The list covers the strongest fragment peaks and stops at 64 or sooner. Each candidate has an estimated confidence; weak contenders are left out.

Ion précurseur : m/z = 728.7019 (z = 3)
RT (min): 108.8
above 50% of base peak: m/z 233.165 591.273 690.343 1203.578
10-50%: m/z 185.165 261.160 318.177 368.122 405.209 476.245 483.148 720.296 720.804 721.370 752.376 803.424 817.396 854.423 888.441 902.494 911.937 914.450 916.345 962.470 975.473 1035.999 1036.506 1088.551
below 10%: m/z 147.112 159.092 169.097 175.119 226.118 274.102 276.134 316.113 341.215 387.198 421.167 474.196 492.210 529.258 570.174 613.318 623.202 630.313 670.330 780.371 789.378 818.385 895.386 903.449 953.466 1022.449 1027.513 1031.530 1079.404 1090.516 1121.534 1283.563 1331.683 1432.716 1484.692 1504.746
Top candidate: IFTDGFATKN[+0.9840]GEVLVDASGNK
Certainty: confident, 99%
Runners-up: -
Mods: deamidation on N10
Chemical formula: C96H150N24O34
Theoretical neutral mass: 2183.0746 Da
Mass error: +4.2 ppm
Intensity explained: 63%
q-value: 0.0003
Protein: PA14 domain-containing protein (Bd3184, Q6MIH4)
Location: 122-142
Observed mass: 2183.084 Da
Peak labels: 147.112 -> y1 | 233.165 -> a2 | 261.160 -> b2 | 274.102 -> internal TDG | 276.134 -> internal GFA | 318.177 -> y3 | 387.198 -> y4-H2O | 405.209 -> y4 | 476.245 -> y5 | 591.273 -> y6 | 690.343 -> y7 | 803.424 -> y8 | 817.396 -> y16-NH3^2+ | 854.423 -> y17^2+ | 902.494 -> y9 | 911.937 -> y18^2+ | 953.466 -> b19-H2O^2+ | 962.470 -> b19^2+ | 1031.530 -> y10 | 1035.999 -> y20^2+ | 1036.506 -> y20^2+ M+1 | 1088.551 -> y11 | 1203.578 -> y12 | 1331.683 -> y13 | 1432.716 -> y14

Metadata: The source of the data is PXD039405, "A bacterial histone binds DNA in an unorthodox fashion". Sample details: organism: Bdellovibrio bacteriovorus; material: cells; extract: whole cell extract; method: Q Exactive, HCD, 120 min gradient. Digestion enzyme: trypsin. Fragmented using HCD.